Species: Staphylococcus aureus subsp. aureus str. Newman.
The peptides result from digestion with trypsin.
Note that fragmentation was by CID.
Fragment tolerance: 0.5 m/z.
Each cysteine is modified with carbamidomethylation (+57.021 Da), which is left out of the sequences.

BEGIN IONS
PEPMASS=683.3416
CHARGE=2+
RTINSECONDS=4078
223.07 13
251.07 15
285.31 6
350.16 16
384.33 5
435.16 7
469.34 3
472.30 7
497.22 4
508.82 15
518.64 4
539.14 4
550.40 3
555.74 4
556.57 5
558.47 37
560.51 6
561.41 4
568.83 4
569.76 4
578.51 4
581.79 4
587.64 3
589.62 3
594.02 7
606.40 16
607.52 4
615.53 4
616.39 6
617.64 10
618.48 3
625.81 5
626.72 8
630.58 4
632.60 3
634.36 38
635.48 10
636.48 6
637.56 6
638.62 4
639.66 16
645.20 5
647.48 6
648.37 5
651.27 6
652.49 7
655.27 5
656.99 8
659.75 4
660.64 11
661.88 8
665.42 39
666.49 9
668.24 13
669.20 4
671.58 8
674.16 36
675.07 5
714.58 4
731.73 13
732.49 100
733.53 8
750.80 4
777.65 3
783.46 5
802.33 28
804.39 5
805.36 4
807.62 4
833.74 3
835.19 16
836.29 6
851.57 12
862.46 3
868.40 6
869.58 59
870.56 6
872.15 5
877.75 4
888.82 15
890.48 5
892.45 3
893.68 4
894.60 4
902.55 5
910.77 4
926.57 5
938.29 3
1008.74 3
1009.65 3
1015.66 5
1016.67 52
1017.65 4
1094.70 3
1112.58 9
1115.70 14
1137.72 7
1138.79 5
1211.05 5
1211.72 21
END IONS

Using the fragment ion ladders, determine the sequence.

Converting the precursor at m/z 683.3416 (2+) to neutral mass gives 1364.669 Da.

Here is the y series, read from the C-terminus and starting from water plus a proton (19.018):
y? 472.30: +453.28 = an unread stretch
y? 635.48: +163.18 = Y
y? 732.49: +97.01 = P
y? 869.58: +137.09 = H
y? 1016.67: +147.09 = F
y? 1115.70: +99.03 = V
Step from the final y ion to the whole peptide (MH+): 249.98 = a gap that fits H + L/I, or S + Y (order open)

b series | from N-terminus | start H+ (1.007):
b2 251.07: +250.06 = a gap that fits H + L/I, or S + Y (order open)
b3 350.16: +99.09 = V
b5 634.36: +284.20 = a gap that fits F + H, or H + M(+15.99), or K/Q + R (order open)
b7 894.60: +260.24 = a gap that fits E + M, or F + L/I, or L/I + M(+15.99), or P + Y (order open)
b9 1112.58: +217.98 = a gap that fits A + F, or A + M(+15.99), or M + S (order open)
b10 1211.72: +99.14 = V
Step from the last b ion to MH+ less water: 135.95 = an unread stretch

These singly charged ions give only part of the sequence: <250.06>VFHPY<217.98>V<135.95>.

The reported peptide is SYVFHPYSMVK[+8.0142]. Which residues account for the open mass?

SY accounts for the 250.06 gap (calc. 250.095).
SM accounts for the 217.98 gap (calc. 218.073).
K[+8.0142] accounts for the 135.95 gap (calc. 136.109).
Whole peptide: calculated 1364.668 Da, measured 1364.669.

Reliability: 0.99
Fragment assignments:
| m/z | ion |
|---|---|
| 223.07 | a2 |
| 251.07 | b2 |
| 350.16 | b3 |
| 469.34 | a4 |
| 472.30 | y4 |
| 508.82 | y8(2+) |
| 558.47 | y9(2+) |
| 606.40 | a5 or b10(2+) |
| 616.39 | b5-18 |
| 634.36 | b5 |
| 635.48 | y5 |
| 674.16 | precursor-18(2+) |
| 732.49 | y6 |
| 733.53 | y6+i |
| 851.57 | y7-18 |
| 869.58 | y7 |
| 870.56 | y7+i |
| 894.60 | b7 |
| 1016.67 | y8 |
| 1017.65 | y8+i |
| 1112.58 | b9 |
| 1115.70 | y9 |
| 1211.72 | b10 |